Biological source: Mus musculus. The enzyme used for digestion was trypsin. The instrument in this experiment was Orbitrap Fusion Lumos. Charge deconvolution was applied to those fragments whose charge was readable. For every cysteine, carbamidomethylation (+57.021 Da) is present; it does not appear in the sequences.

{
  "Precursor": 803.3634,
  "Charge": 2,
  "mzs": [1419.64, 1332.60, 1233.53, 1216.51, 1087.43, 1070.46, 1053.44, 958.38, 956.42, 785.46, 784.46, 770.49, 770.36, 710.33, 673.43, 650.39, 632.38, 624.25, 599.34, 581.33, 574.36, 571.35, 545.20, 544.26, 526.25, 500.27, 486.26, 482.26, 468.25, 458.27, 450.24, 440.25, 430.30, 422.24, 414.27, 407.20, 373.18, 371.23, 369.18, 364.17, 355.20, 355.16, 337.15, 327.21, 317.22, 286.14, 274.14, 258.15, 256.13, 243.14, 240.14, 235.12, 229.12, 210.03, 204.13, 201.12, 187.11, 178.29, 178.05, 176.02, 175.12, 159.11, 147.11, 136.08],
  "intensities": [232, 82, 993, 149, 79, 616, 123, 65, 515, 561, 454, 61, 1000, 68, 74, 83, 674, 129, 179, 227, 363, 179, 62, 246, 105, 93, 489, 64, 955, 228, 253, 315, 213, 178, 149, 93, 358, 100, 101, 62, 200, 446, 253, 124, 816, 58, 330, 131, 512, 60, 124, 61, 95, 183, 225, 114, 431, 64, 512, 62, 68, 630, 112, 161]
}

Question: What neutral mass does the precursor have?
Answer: By the relation M = (m/z − 1.00728) × 2, M is 1604.712 Da.

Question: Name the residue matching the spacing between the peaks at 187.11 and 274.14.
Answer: Peak-to-peak difference 87.03; matches serine (S), residue mass 87.03.

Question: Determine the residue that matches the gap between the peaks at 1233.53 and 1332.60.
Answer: A residue mass of 99.07, that of valine (V), matches the observed gap of 99.07.

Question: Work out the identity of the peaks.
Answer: y1 +K 147.11; y3 +ME 407.20; y4 +H 544.26; y6 +PE 770.36; y8 +GE 956.42; y9 +N 1070.46; y10 +Y 1233.53; y11 +V 1332.60; y12 +S 1419.64; y12^2 710.33; b2 +SV 187.11; b3 +S 274.14; y2-18 258.15; y4-18 526.25; y9-17 1053.44; y10-17 1216.51; b3-18 256.13; b4-18 355.20; a2 159.11; int(PEH) 364.17; int(PEHME) 624.25; Y immonium 136.08

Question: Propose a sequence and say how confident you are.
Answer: SVSVYNGEPEHMEK
Confidence: 0.99